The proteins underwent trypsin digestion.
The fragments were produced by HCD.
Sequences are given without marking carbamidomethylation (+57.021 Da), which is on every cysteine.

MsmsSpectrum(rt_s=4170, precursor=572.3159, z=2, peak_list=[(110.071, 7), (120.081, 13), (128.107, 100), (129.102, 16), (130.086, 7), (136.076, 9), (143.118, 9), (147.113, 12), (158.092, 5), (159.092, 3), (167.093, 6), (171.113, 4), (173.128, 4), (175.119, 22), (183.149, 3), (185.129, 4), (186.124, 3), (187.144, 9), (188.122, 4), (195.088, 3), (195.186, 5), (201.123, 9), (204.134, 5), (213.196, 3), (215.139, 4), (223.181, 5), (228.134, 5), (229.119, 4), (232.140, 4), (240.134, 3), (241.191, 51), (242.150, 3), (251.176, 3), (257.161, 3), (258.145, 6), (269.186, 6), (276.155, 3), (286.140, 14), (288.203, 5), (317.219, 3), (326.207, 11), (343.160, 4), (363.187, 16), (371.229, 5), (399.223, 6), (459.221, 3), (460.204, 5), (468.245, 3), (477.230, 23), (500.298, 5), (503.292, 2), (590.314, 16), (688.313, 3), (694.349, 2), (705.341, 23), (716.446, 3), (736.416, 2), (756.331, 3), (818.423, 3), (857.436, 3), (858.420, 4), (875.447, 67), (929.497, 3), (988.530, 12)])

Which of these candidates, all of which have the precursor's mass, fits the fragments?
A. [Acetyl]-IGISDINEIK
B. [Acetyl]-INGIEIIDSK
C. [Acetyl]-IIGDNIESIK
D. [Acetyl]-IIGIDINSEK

Which one? D, [Acetyl]-IIGIDINSEK. The matched b and y ions number 5 for A, 2 for B, 6 for C and 11 for D.

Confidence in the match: 99%
Assignments:
- 147.113: y1+
- 276.155: y2+
- 363.187: y3+
- 477.230: y4+
- 590.314: y5+
- 705.341: y6+
- 818.423: y7+
- 875.447: y8+
- 988.530: y9+
- 269.186: b2+
- 326.207: b3+
- 129.102: y1-H2O+
- 130.086: y1-NH3+
- 258.145: y2-H2O+
- 459.221: y4-H2O+
- 460.204: y4-NH3+
- 688.313: y6-NH3+
- 857.436: y8-H2O+
- 858.420: y8-NH3+
- 251.176: b2-H2O+
- 128.107: a1+
- 241.191: a2+
- 143.118: int IG-CO
- 171.113: int IG
- 201.123: int ID-CO
- 228.134: int IN
- 229.119: int ID
- 286.140: int GID
- 343.160: int DIN
- 399.223: int IGID